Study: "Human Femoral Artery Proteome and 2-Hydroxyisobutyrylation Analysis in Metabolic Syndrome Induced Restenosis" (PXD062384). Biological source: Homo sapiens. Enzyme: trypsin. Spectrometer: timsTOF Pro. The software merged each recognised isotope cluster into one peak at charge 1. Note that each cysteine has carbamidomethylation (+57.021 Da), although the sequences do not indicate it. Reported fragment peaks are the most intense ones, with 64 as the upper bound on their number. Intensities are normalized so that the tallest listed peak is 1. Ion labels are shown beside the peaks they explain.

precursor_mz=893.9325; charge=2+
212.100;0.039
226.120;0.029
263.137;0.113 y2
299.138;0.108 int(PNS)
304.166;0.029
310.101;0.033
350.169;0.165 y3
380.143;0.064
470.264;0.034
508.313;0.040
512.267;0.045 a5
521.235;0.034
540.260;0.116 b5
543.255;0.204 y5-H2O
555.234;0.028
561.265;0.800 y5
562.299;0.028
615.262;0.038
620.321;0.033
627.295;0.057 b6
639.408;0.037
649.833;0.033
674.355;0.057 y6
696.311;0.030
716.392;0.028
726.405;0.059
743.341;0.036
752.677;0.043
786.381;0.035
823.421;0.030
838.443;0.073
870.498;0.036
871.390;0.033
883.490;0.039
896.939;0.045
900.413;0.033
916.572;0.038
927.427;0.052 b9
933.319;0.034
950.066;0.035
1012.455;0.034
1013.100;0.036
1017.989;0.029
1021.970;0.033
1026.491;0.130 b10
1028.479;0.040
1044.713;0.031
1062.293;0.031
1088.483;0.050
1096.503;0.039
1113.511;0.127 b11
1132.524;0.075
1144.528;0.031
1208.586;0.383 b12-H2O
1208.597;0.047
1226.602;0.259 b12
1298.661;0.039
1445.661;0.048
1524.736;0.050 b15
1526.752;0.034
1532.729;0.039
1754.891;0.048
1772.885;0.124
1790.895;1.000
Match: HTAMVSWGGVSIPNSPF, secure, 99%
Modifications: none
Monoisotopic mass: 1785.8508 Da
Error: -0.2 ppm
Species: Homo sapiens
Neutral mass: 1785.850 Da
Order taken from the database: H1-V5, W7-G9, P13-N14, P16-F17